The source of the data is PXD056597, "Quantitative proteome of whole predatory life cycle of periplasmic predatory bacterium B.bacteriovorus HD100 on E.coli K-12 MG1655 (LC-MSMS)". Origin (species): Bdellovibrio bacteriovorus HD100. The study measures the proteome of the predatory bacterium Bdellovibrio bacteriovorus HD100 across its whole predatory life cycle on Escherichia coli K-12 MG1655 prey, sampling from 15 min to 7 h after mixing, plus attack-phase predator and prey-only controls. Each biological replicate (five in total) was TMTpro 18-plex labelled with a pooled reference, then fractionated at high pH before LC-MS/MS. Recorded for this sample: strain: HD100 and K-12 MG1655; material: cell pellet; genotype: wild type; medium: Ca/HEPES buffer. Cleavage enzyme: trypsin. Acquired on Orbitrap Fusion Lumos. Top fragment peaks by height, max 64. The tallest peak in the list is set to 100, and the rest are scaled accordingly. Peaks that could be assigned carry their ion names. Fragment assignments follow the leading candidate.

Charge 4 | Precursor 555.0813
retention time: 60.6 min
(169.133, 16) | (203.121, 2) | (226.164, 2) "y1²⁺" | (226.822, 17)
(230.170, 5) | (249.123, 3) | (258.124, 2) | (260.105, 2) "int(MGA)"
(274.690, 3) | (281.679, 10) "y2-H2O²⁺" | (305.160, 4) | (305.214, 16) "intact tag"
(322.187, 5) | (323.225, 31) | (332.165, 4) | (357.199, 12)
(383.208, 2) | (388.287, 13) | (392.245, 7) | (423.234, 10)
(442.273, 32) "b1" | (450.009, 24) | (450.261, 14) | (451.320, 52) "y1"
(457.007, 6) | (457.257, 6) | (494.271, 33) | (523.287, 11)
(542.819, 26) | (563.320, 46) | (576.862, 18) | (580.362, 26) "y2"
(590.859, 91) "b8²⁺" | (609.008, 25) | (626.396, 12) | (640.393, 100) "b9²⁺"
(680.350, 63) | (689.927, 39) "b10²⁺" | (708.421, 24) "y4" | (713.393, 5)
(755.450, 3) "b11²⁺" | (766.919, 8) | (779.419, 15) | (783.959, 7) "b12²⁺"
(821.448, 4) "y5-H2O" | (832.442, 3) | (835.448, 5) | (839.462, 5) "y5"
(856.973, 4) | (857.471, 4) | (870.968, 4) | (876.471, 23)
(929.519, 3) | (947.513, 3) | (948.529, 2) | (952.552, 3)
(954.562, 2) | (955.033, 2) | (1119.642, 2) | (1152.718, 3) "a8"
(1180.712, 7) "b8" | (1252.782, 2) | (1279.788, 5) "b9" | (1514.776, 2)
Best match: (tmtpro)-HRLPLTSAVVMGAEK(tmtpro)
P(correct): 99%
Mods: a TMTpro tag on the N-terminus and a TMTpro tag on K15
Elemental formula: C86[13C]14H171N23[15N]4O26S
Monoisotopic mass: 2216.2960 Da
Intensity explained: 45%
Source protein: Glycerol-3-phosphate dehydrogenase (glpD, Q6MR87)
Position in protein: 263-277
Neutral mass: 2216.296 Da
Order not shown by the fragments: R2-A8